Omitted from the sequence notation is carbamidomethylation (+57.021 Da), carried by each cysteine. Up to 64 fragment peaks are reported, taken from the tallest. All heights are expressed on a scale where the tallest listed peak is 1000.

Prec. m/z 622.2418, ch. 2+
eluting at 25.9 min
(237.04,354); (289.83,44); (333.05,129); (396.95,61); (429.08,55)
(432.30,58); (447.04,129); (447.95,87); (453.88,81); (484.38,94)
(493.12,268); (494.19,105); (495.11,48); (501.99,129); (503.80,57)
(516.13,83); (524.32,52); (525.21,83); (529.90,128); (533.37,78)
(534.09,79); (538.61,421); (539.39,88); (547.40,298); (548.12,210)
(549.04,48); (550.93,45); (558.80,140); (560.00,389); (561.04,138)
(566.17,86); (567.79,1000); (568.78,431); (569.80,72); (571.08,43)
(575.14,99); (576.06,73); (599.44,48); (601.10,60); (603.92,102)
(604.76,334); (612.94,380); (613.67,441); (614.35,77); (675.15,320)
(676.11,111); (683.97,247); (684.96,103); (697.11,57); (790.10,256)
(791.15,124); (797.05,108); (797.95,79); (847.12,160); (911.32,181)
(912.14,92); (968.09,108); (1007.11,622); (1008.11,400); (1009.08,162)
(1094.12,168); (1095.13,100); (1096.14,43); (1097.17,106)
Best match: KCGTLDDGCSM (99%)
PTMs: only the fixed ones
Calculated mass: 1242.4679 Da
Error: +0.9 ppm
Explained intensity: 41%
Backbone bonds with an ion: 7 of 10
Cleavage: one end was not made by the enzyme
Order not fixed by the main ion series: K1-T4
Matched peaks:
ion	m/z
y2	237.04
y3	396.95
y4	453.88
y6	683.97
y7	797.05
b4	447.04
b5	560.00
b6	675.15
b7	790.10
b8	847.12
b9	1007.11
b10	1094.12
y5-H2O	550.93
y10-H2O	1097.17
b4-H2O	429.08
precursor-H2O²⁺	612.94
b5+i	561.04
b6+i	676.11
y6+i	684.96
b7+i	791.15
b9+i	1008.11
b10+i	1095.13

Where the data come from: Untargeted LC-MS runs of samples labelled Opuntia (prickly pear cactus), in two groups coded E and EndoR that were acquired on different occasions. Digestion enzyme: trypsin. Peptides were fragmented with CID. Low-resolution MS/MS; allow 0.5 m/z on fragment masses.